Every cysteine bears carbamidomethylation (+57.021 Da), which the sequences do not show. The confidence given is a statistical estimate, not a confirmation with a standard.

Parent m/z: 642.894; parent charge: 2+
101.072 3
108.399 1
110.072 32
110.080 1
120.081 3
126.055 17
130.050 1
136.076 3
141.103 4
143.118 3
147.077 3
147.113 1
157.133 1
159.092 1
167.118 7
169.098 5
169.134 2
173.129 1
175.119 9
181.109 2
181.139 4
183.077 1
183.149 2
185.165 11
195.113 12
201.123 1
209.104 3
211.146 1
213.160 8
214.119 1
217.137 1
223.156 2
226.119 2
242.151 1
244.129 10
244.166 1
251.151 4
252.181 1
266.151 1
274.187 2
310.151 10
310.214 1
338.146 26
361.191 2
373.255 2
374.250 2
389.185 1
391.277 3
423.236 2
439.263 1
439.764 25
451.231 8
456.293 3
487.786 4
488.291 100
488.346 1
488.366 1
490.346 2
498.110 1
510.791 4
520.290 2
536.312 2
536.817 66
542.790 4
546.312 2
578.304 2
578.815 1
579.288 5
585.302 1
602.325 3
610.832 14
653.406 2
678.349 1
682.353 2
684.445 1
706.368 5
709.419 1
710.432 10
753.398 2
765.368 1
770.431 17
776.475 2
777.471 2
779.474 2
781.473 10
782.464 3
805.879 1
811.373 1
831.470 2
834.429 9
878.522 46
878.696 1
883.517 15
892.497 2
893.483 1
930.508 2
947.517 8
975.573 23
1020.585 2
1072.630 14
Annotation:
488.29 → y9++
536.82 → y10++
878.52 → y8
439.76 → y8++
975.57 → y9
1072.63 → y10
195.11 → int PP
185.17 → a2
781.47 → y7
710.43 → y6
213.16 → b2
167.12 → int PP-CO
169.10 → int PA
181.14 → y1
141.10 → int PA-CO
391.28 → y3
136.08 → Imm-Y
653.41 → y5
374.25 → y3-NH3
183.15 → int LP-CO
226.12 → int PAG
490.35 → y4
585.30 → int PPAGYV
211.15 → int LP
266.15 → int PPA
389.19 → int PAGY
310.21 → b3
Best hit: VLPPPAGYVPIR[Label:13C(6)]
Assignment confidence: confident
Molecular formula: C56[13C]6H99N15O14
Matched intensity: 55%
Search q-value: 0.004
Organism: Homo sapiens
Order taken from the database: V1-L2, P10-I11

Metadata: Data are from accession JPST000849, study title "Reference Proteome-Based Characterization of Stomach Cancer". Sample species: Homo sapiens. Experimental condition: strain: MKN-45; material: cells; health: stomach cancer; fraction: fraction 7. Digestion enzyme: trypsin. Instrument used: Q Exactive. Fragmentation used: HCD.